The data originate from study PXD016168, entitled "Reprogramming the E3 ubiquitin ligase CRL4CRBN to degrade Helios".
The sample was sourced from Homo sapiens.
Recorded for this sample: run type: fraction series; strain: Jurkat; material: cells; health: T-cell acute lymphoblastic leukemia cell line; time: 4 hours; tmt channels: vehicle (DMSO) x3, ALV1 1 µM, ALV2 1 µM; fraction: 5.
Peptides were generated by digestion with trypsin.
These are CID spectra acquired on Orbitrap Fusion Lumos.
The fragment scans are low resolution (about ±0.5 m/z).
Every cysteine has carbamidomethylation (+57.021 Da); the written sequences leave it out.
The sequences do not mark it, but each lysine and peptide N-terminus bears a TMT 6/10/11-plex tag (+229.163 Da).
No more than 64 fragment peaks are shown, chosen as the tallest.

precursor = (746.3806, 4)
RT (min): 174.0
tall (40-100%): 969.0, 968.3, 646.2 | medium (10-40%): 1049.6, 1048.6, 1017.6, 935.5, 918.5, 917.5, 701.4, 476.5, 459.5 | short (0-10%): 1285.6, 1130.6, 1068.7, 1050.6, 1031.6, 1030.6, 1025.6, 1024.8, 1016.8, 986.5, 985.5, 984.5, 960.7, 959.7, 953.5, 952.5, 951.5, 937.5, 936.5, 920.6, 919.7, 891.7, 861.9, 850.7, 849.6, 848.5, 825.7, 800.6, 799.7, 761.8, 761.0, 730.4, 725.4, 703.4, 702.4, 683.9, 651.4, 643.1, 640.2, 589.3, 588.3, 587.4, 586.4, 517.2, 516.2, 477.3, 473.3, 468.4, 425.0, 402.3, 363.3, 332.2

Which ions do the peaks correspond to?
| m/z | ion |
|---|---|
| 968.3 | y(17)^2 |
| 701.4 | b(5) |
| 917.5 | b(7)-H2O |
| 476.5 | y(8)^2 |
| 1048.6 | b(8) |
| 935.5 | b(7) |
| 951.5 | y(8) |
| 702.4 | b(5) M+1 |
| 1016.8 | b(17)^2 |
| 936.5 | b(7) M+1 |
| 586.4 | b(4) |
| 588.3 | y(5) |
| 363.3 | y(6)^2 |
| 725.4 | y(6) |
| 848.5 | b(6) |
| 1030.6 | b(8)-H2O |
| 587.4 | b(4) M+1 |
| 1031.6 | b(8)-H2O M+1 |
| 402.3 | y(3) |
| 473.3 | b(3) |
| 589.3 | y(5) M+1 |

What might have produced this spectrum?
SVGLDFSLPGMEHVYGIPEHADNLR 0.99

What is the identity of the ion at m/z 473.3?
That peak, m/z 473.3, is b(3): the first 3 residues (SVG), charge 1+.

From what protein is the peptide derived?
Neutral alpha-glucosidase AB (GANAB, Q14697), residues 243 to 267.

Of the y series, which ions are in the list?
y3, y5, y6, y8 and y17.

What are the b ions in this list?
b3, b4, b5, b6, b7, b8 and b17.